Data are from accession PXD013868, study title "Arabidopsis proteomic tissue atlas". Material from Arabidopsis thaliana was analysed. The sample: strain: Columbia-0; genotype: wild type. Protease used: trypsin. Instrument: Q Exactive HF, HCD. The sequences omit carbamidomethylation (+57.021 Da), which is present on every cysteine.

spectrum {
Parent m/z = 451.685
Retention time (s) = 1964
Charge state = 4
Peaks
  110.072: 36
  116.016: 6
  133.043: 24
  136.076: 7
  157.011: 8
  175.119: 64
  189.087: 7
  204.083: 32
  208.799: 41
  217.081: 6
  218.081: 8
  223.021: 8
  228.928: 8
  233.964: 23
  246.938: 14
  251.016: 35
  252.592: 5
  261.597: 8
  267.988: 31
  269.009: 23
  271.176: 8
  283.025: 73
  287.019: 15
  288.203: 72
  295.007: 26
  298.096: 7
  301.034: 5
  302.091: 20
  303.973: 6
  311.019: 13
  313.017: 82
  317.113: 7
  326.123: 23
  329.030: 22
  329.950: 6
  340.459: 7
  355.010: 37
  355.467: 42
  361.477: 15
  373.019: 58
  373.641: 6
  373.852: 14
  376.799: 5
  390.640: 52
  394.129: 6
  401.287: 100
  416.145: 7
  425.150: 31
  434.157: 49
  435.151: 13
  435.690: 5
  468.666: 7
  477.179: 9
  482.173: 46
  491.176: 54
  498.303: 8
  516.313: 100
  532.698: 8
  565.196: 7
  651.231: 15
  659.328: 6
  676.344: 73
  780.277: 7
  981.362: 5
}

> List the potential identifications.
HCHSEESNM[+15.9949]CDLLR 99%

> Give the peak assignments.
110.072 [Imm-H], 133.043 [Imm-C(cam)], 175.119 [y1], 189.087 [internal-SE-CO], 217.081 [internal-SE], 218.081 [b3++], 252.592 [b4-H2O++], 261.597 [b4++], 271.176 [y2-NH3], 288.203 [y2], 298.096 [b2], 317.113 [b5-H2O++], 376.799 [b9+++], 390.640 [b6++], 401.287 [y3], 425.150 [b7-H2O++], 434.157 [b7++], 435.151 [b3], 482.173 [b8-H2O++], 491.176 [b8++], 498.303 [y4-H2O], 516.313 [y4], 651.231 [b5], 676.344 [y5], 780.277 [b6]

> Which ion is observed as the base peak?
m/z 401.287, ion y3, the last 3 residues (LLR), charge 1+.